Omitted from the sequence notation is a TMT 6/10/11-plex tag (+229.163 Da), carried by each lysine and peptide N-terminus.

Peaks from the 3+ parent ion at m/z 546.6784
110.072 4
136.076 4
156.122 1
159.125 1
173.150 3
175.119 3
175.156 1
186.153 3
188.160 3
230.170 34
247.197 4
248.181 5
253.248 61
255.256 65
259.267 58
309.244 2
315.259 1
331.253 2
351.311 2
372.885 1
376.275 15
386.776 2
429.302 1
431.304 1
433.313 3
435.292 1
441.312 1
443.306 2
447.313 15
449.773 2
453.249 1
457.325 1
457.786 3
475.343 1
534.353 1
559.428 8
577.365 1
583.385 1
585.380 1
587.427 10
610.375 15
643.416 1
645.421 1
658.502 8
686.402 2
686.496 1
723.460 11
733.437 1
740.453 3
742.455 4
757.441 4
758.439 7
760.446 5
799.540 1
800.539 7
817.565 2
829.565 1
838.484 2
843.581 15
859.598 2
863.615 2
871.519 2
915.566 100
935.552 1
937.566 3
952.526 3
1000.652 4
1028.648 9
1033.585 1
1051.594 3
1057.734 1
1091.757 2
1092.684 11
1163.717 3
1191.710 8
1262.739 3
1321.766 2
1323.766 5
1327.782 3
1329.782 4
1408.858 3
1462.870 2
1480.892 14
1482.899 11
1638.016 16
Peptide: KVNDIYAK - secure, 99%
Elemental formula: C67[13C]12H131N14[15N]3O19
Calculated monoisotopic mass: 1637.0121 Da
Precursor mass error: +0.8 ppm
Matched intensity: 44%
Cleavages seen: 7 of 7
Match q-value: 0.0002
Protein's organism: Pisum sativum
Residues the ladder does not order: none
Annotated peaks:
  136.076 Imm-Y
  230.170 cleaved tag
  376.275 y(1)
  429.302 y(2)-H2O
  447.313 y(2)
  449.773 b(4)-NH3 2+
  559.428 a(1)
  587.427 b(1)
  610.375 y(3)
  658.502 a(2)
  686.496 b(2)
  723.460 y(4)
  800.539 b(3)
  838.484 y(5)
  915.566 b(4)
  952.526 y(6)
  1000.652 a(5)
  1028.648 b(5)
  1033.585 y(7)-H2O
  1051.594 y(7)
  1163.717 a(6)
  1191.710 b(6)
  1262.739 b(7)
  1638.016 precursor

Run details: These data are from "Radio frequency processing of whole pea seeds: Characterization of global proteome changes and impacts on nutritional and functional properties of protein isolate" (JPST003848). The biological material was derived from Lathyrus oleraceus subsp. oleraceus. Experimental condition: material: seed protein isolate. Proteins were proteolysed with trypsin. Data acquired on Q Exactive.